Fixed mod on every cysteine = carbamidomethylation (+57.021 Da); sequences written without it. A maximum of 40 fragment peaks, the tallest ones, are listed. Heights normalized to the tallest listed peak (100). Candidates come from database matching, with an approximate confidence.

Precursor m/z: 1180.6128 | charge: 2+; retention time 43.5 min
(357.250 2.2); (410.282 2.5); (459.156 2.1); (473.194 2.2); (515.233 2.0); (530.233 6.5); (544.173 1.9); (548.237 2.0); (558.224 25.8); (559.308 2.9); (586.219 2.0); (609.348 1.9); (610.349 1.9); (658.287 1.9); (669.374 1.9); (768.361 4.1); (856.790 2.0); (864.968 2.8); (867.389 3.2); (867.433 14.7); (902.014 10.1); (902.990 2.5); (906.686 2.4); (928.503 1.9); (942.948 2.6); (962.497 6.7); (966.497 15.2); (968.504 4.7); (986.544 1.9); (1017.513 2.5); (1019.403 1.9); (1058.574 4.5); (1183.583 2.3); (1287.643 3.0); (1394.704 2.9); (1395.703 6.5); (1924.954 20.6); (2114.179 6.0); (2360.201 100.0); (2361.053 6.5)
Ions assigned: 357.250: y3 +LPK, 559.308: y5 +N(deam)S, 1394.704: y13, 459.156: b4, 558.224: b5 +V, 768.361: b7 +PL, 867.433: b8 +V, 966.497: b9 +V, 530.233: a5, 2360.201: precursor
Best match: MDPDVPLVVPEVNPEAVN(deam)SLPK
Chance of being right: 40%
Other candidates: MDPDVPLVVPEVNPEAVN(deam)SIPK [40%]
Observed mass: 2359.211 Da

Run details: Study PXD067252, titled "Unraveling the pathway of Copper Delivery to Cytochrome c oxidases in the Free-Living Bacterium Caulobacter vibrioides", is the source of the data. The sample was prepared from Caulobacter vibrioides NA1000. Sample details: strain: NA1000; material: whole cells. Peptides were produced with trypsin as the protease. For these measurements the instrument was timsTOF Pro.